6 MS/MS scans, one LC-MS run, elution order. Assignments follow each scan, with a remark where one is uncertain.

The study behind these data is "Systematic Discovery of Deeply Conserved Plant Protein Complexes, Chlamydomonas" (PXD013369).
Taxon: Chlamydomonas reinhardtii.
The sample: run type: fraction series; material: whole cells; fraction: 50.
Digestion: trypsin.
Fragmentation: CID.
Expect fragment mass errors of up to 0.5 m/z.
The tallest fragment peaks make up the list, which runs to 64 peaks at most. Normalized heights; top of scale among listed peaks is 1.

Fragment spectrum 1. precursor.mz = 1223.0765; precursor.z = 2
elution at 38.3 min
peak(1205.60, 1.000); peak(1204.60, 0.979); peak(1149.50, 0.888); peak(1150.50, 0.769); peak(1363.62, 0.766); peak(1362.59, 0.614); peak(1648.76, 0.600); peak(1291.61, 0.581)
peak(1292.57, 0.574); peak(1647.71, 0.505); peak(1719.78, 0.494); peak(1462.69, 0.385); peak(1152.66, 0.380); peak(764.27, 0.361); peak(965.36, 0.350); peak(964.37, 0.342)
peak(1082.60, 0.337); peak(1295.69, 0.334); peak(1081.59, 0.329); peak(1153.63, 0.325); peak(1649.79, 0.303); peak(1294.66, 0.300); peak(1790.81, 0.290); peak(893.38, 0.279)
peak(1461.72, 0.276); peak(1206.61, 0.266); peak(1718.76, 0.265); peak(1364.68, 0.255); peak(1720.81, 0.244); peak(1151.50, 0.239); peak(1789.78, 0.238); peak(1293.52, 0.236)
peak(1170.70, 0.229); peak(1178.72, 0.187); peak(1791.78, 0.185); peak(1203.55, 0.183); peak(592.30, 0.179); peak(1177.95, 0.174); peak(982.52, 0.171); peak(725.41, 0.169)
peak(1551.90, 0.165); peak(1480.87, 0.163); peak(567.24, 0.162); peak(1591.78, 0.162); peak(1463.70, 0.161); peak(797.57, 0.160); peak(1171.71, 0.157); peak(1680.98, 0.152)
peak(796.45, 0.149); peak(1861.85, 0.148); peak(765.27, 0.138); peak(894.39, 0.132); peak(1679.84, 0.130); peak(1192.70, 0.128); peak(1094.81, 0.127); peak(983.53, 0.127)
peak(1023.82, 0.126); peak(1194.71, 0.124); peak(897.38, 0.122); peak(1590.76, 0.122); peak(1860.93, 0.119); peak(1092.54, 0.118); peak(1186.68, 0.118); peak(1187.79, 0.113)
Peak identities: y6 592.30 | y8 +GD 764.27 | y9 +E 893.38 | y10 +A 964.37 | y11 +Q 1092.54 | y12 +G 1149.50 | y14 +AA 1291.61 | y15 +A 1362.59 | y16 +V 1461.72 | y17 +E 1590.76 | y18 +G 1647.71 | y19 +A 1718.76 | y20 +A 1789.78 | y21 +A 1860.93 | y25++ 1094.81 | b9 725.41 | b10 +A 796.45 | b12 +GE 982.52 | b13 +V 1081.59 | b14 +A 1152.66 | b16 +AA 1294.66 | b20 1679.84 | y13-NH3 1203.55 | y8 isotope 765.27 | y9 isotope 894.39 | b12 isotope 983.53 | y12 isotope 1150.50 | b14 isotope 1153.63 | y14 isotope 1292.57 | y18 isotope 1648.76 | b20 isotope 1680.98 | y20 isotope 1790.81 | y21 isotope 1861.85
Sequence: LAAAAGQAAAGEVAAAGQAEGDESGGSR with an M+2 precursor, 0.80; alternatively LAAAAGQAAAGEVAAAGQ(deam)AEGDESGGSR with an M+1 precursor, 0.10; alternatively LAAAAGQ(deam)AAAGEVAAAGQAEGDESGGSR with an M+1 precursor, 0.05
Protein: SnoaL-like domain-containing protein (CHLRE_11g478100v5, A8J728)
Position in protein: 110-137

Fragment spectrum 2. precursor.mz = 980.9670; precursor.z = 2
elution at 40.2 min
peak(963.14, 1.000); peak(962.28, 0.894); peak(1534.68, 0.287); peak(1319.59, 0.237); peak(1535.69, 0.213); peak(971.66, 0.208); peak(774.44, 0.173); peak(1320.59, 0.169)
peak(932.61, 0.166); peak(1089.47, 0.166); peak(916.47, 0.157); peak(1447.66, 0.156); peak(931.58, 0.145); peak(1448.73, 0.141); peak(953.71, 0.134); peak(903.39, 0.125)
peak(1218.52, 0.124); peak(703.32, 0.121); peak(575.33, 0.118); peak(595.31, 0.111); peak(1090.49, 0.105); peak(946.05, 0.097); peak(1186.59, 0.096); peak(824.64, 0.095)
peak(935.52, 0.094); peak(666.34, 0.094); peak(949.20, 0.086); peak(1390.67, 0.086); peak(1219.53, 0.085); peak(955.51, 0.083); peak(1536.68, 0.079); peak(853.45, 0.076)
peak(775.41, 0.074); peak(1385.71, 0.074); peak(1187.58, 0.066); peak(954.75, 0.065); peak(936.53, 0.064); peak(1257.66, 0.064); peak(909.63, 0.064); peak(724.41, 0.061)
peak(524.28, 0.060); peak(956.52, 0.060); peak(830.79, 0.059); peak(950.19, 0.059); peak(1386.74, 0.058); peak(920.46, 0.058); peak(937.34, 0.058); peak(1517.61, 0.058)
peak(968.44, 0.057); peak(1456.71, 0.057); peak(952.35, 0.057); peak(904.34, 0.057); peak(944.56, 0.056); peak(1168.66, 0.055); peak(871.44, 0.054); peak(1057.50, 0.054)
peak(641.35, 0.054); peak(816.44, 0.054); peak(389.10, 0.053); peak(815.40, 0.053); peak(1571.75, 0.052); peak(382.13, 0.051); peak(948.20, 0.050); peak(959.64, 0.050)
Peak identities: y5 389.10 | y7 +AD 575.33 | y8 +Q 703.32 | y9 +A 774.44 | y10 +E 903.39 | y12 +DA 1089.47 | y13 +E 1218.52 | y14 +T 1319.59 | y15 +A 1390.67 | y16 +G 1447.66 | y17 +S 1534.68 | y18++ +I 824.64 | y20++ +GL 909.63 | b8 641.35 | b10 +TE 871.44 | b12 +DA 1057.50 | b13 +E 1186.59 | b14 +A 1257.66 | b15 +Q 1385.71 | b16 +A 1456.71 | b17 +D 1571.75 | y17-NH3 1517.61 | b9-H2O 724.41 | b10-H2O 853.45 | b11-H2O 968.44 | b13-H2O 1168.66 | parent-H2O++ 971.66 | y9 isotope 775.41 | y10 isotope 904.34 | y12 isotope 1090.49 | b13 isotope 1187.58 | y13 isotope 1219.53 | y14 isotope 1320.59 | b15 isotope 1386.74 | y16 isotope 1448.73 | y17 isotope 1535.69
Sequence: AAGLISGATEDAEAQADGAGGK with an M+1 precursor, 0.99
Calculated mass: 1958.9181 Da
Protein: PDZ domain-containing protein (CHLRE_06g265850v5, A0A2K3DN10)
Position in protein: 520-541

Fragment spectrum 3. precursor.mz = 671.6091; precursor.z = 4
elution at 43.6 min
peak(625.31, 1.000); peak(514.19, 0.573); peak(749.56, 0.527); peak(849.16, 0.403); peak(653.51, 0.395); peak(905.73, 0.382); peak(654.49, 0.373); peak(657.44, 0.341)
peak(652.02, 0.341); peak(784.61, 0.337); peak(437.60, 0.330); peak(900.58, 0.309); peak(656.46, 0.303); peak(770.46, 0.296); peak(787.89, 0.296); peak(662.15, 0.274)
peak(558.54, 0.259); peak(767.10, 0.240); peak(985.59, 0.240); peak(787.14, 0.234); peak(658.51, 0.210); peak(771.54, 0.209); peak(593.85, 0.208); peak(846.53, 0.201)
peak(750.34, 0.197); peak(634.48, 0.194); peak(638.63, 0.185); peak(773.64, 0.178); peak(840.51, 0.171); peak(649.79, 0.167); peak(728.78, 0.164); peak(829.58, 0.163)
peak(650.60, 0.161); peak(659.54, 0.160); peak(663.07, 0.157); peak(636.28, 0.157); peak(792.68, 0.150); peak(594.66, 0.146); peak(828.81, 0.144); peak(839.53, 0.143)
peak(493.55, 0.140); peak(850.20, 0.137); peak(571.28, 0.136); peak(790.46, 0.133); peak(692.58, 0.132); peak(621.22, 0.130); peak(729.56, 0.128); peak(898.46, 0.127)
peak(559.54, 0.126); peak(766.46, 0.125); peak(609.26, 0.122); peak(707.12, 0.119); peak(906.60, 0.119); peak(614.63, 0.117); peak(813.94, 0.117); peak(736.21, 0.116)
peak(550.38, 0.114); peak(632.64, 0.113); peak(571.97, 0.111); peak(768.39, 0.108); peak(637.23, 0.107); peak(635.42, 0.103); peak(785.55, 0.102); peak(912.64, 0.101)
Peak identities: y6 656.46 | y7 +N 770.46 | y8 +K 898.46 | y12++ 692.58 | y14++ +AL 784.61 | y15++ +E 849.16 | y16++ +L 905.73 | b5 550.38 | b10++ 558.54 | b13++ +ALL 707.12
Sequence: ADHLLEGHLEALLEDKKNPVSPEK with an M+1 precursor, 0.99
Calculated mass: 2681.4024 Da
Protein: Glycine--tRNA ligase (CHLRE_05g233800v5, A0A2K3DRT1)
Position in protein: 170-193

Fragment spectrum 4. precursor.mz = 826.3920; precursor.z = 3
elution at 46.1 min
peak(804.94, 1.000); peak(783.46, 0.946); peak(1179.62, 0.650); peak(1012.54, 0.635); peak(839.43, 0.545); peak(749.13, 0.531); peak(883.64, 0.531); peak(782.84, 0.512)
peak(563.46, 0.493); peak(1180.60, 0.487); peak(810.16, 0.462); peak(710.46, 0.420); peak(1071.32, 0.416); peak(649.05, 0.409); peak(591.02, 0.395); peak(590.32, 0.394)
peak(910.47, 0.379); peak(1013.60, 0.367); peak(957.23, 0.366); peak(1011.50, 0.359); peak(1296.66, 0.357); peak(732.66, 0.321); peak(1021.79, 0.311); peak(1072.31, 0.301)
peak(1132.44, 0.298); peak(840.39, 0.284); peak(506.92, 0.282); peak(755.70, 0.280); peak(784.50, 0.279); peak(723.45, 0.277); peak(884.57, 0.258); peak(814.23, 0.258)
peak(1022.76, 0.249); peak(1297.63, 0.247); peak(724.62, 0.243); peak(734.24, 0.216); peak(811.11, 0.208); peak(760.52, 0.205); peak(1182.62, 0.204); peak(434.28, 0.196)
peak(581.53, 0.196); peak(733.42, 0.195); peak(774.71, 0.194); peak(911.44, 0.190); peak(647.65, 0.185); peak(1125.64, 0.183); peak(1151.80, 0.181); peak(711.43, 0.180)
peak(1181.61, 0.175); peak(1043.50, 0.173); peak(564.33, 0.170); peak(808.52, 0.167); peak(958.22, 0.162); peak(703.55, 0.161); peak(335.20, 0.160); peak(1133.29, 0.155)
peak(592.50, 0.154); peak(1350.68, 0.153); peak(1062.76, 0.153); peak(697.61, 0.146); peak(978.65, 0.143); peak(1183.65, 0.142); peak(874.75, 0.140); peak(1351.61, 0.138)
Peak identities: y2 +C(cam)R 335.20 | y3 +V 434.28 | y5 +FE 710.46 | y6 +E 839.43 | y7 +A 910.47 | y8 +T 1011.50 | y10 +PA 1179.62 | y10++ 590.32 | y11++ +N 647.65 | y12 +G 1350.68 | y13++ +I 732.66 | b10 1012.54 | b10++ 506.92 | b11 +I 1125.64 | b12 +G 1182.62 | b13 +N 1296.66 | b13++ 649.05 | b14++ +P 697.61 | b16++ +AT 783.46 | b18++ +AE 883.64 | b19++ +F 957.23 | b20++ +E 1021.79 | b21++ +V 1071.32 | y13-H2O++ 723.45 | b11++ or y4 563.46 | y5 isotope 711.43 | y6 isotope 840.39 | y7 isotope 911.44 | b10 isotope 1013.60 | y10 isotope 1180.60 | b12 isotope 1183.65 | b13 isotope 1297.63 | y12 isotope 1351.61
Sequence: RPDDGATAVEIGNPATAEFEVC(cam)R with an M+2 precursor, 0.95; alternatively RPDDGATAVEIGN(deam)PATAEFEVC(cam)R with an M+1 precursor, 0.05
Calculated mass: 2474.1496 Da
Protein: phenylalanine--tRNA ligase (CHLRE_13g603900v5, A0A2K3D1B0)
Position in protein: 442-464

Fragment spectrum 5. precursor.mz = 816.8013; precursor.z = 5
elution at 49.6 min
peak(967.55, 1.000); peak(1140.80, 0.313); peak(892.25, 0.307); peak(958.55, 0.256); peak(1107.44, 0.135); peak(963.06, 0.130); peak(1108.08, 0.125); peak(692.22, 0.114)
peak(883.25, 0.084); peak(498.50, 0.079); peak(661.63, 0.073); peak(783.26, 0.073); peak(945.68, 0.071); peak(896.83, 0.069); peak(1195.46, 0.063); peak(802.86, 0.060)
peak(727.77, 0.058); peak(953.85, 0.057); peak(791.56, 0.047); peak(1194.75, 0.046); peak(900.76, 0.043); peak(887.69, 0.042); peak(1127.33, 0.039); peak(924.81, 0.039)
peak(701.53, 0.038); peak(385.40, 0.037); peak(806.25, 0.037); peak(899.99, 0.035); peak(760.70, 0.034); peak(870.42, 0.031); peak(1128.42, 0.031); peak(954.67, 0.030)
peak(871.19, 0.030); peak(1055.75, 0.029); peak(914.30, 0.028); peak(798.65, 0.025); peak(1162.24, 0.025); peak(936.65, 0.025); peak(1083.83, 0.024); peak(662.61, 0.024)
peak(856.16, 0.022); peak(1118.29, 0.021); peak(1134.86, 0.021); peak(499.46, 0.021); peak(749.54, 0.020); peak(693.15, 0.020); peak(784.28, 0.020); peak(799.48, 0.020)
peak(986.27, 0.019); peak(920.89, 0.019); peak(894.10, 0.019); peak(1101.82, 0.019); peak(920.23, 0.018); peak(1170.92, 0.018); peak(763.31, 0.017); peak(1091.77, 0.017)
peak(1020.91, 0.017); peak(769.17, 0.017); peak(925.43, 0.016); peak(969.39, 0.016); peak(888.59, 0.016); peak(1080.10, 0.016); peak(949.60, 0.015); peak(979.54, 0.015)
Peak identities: y12++ 692.22 | b20++ 1127.33 | b31+++ 1107.44 | y8-H2O 958.55
Sequence: TLSTIPTKPEDLPHWNYDGSSTGQAPGHDSEVYLIPR with an M+1 precursor, 0.75; alternatively TLSTIPTKPEDLPHWN(deam)YDGSSTGQAPGHDSEVYLIPR, 0.10; alternatively another sequence or form, 0.15

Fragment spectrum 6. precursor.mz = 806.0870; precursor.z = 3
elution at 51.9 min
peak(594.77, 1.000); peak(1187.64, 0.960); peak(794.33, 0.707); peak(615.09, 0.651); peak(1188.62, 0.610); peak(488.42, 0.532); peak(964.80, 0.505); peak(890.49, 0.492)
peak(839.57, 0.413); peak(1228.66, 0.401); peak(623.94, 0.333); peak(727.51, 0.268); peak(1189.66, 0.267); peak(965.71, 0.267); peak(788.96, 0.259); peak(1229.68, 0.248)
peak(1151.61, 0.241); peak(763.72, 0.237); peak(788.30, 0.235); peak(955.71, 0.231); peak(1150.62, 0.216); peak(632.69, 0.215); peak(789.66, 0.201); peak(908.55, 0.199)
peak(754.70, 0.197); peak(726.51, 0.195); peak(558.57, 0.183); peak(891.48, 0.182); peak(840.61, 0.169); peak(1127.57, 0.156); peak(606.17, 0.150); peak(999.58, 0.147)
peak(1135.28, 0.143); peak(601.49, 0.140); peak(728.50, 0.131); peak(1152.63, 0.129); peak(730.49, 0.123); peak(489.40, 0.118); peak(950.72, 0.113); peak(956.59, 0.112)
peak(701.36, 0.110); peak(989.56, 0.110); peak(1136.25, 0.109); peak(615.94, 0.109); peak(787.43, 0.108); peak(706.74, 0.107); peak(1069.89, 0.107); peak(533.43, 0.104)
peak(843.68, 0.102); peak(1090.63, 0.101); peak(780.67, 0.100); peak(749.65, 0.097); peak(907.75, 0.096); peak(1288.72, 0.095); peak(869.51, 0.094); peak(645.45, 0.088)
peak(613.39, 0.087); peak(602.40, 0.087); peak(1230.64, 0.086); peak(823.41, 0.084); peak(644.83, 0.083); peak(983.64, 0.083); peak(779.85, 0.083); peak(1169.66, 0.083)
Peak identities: y4 488.42 | y5 +L 601.49 | y6 +E 730.49 | y7 +C(cam) 890.49 | y8 +V 989.56 | y9 +T 1090.63 | y10 +P 1187.64 | y10++ 594.77 | y11 +T 1288.72 | y11++ 644.83 | y13++ +C(cam)Q 788.96 | y19++ 1151.61 | b5 613.39 | b6 +L 726.51 | b7 +L 839.57 | b8 +C(cam) 999.58 | b9 +Q 1127.57 | b10 +T 1228.66 | b10++ 615.09 | b13++ +PTV 763.72 | b14++ +C(cam) 843.68 | b16++ +EL 964.80 | b18++ +PI 1069.89 | b19++ +M 1135.28 | b16-H2O++ 955.71 | y4 isotope 489.40 | b7 isotope 840.61 | y7 isotope 891.48 | y10 isotope 1188.62 | b10 isotope 1229.68
Sequence: LRDVELLC(cam)QTPTVC(cam)ELPIMK with an M+1 precursor, 0.99
Calculated mass: 2414.2372 Da
Protein: Microtubule-associated protein EB1 (CHLRE_17g741200v5, Q84TR5)
Position in protein: 221-240